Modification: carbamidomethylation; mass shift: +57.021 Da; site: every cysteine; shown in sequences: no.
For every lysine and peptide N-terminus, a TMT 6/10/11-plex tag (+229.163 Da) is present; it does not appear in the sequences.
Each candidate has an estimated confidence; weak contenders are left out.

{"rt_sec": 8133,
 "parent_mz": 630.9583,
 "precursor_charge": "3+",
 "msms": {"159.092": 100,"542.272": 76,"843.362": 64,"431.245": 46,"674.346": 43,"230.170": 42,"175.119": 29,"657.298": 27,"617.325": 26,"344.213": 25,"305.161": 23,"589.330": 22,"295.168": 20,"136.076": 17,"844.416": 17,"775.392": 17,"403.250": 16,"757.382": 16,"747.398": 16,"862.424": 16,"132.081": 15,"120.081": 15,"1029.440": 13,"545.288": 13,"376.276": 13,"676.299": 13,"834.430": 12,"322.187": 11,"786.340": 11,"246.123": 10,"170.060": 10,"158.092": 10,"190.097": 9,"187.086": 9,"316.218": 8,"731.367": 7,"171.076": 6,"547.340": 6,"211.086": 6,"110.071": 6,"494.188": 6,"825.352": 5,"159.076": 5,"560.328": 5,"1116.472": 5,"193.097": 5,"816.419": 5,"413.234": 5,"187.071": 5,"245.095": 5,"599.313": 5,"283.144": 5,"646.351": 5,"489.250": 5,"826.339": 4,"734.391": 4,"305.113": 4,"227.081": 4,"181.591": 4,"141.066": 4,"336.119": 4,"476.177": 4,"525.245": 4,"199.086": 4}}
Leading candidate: NSWGTSWGEDGYFR - almost certain
Mods: only the fixed ones; Precursor error: -0.3 ppm; Bond coverage: 12 of 13; Stretches of unproven order: G11-Y12
Fragment annotation:
| m/z | ion |
|---|---|
| 159.092 | W immonium |
| 542.272 | y4 |
| 843.362 | y7 |
| 431.245 | b2 |
| 674.346 | b4 |
| 230.170 | whole tag |
| 175.119 | y1 |
| 657.298 | y5 |
| 617.325 | b3 |
| 344.213 | b1 |
| 305.161 | y2-NH3 |
| 589.330 | a3 |
| 136.076 | Y immonium |
| 844.416 | b6-H2O |
| 775.392 | b5 |
| 403.250 | a2 |
| 757.382 | b5-H2O |
| 747.398 | a5 |
| 862.424 | b6 |
| 120.081 | F immonium |
| 1029.440 | y8 |
| 834.430 | a6 |
| 322.187 | y2 |
| 786.340 | y6 |
| 158.092 | y1-NH3 |
| 316.218 | a1 |
| 825.352 | y7-H2O |
| 159.076 | int(GT) |
| 1116.472 | y9 |
| 413.234 | b2-H2O |
| 187.071 | int(GE) |
| 599.313 | b3-H2O |
| 646.351 | a4 |
| 826.339 | y7-NH3 |
| 141.066 | int(GT-H2O) |
| 336.119 | int(DGY) |
| 525.245 | y4-NH3 |

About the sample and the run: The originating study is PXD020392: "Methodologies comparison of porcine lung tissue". Origin (species): Sus scrofa domesticus. Recorded for this sample: material: lung tissue; tmt mix: control and hydrogen sulfide inhalation lung samples; fraction: fraction 4. Proteins were digested with trypsin. Spectra were recorded on Orbitrap Fusion Lumos using HCD fragmentation.